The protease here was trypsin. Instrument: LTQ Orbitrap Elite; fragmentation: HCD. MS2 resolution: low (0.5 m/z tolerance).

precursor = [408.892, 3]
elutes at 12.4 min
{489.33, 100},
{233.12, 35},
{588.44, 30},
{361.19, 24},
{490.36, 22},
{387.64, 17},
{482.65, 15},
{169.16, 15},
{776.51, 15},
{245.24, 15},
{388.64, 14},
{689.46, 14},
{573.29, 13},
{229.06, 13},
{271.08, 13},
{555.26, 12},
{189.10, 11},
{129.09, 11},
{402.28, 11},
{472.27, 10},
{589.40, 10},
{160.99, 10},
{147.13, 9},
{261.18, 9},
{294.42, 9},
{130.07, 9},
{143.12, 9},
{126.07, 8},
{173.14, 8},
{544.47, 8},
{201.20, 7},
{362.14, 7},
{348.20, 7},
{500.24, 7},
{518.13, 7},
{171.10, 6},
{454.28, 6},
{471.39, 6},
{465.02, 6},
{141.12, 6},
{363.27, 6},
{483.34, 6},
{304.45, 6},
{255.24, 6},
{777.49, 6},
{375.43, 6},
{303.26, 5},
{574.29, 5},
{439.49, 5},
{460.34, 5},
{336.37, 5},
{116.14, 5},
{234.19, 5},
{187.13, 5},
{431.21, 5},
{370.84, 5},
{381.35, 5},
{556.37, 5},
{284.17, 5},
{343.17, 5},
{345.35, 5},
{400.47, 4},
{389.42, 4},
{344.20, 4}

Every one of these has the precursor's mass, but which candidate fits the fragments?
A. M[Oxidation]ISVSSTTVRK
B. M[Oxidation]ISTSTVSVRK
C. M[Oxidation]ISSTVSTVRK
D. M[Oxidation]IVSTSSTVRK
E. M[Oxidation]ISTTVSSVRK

B (M[Oxidation]ISTSTVSVRK). Match counts for b and y ions: 9 for A, 16 for B, 10 for C, 7 for D and 12 for E.

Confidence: 99%
Fragment matches:
- y1-H2O+, 129.09
- y1+, 147.13
- a2+, 233.12
- y4++, 245.24
- b2+, 261.18
- y2+, 303.26
- y6++, 345.35
- b3+, 348.20
- y3+, 402.28
- b4-H2O+, 431.21
- y4-H2O+, 471.39
- y4-NH3+, 472.27
- y9++, 482.65
- y4+, 489.33
- y4+ M+1, 490.36
- y5+, 588.44
- y5+ M+1, 589.40
- y6+, 689.46
- y7+, 776.51
- y7+ M+1, 777.49